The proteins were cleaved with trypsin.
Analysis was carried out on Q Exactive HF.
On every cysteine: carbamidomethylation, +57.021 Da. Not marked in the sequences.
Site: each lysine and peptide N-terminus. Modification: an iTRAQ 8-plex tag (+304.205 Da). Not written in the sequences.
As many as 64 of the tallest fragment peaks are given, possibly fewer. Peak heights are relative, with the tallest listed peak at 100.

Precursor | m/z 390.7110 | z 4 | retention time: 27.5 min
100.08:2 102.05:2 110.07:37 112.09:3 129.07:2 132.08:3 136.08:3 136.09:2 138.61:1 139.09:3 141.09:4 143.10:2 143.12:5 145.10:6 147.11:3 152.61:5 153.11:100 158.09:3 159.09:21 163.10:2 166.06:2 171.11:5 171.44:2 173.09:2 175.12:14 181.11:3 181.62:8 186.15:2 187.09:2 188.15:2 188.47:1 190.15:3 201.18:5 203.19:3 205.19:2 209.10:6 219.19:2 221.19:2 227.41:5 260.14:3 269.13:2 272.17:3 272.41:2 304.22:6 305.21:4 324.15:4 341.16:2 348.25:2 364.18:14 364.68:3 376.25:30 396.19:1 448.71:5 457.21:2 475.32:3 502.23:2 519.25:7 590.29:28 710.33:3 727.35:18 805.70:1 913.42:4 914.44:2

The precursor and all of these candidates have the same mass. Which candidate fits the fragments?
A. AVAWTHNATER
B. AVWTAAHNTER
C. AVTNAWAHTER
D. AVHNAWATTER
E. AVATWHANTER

E, that is, AVATWHANTER.

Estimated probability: 0.99
Fragment annotation: 102.05 (imm. E); 110.07 (imm. H); 112.09 (imm. R-NH3); 143.12 (internal VA-CO); 158.09 (y1-NH3); 159.09 (imm. W); 171.11 (internal VA); 173.09 (internal AT); 175.12 (y1); 181.11 (internal HA-CO); 209.10 (internal HA); 324.15 (internal WH); 348.25 (a1); 364.18 (y6++); 376.25 (b1); 448.71 (y7-NH3++); 475.32 (b2); 502.23 (y4-NH3); 519.25 (y4); 590.29 (y5); 727.35 (y6); 913.42 (y7)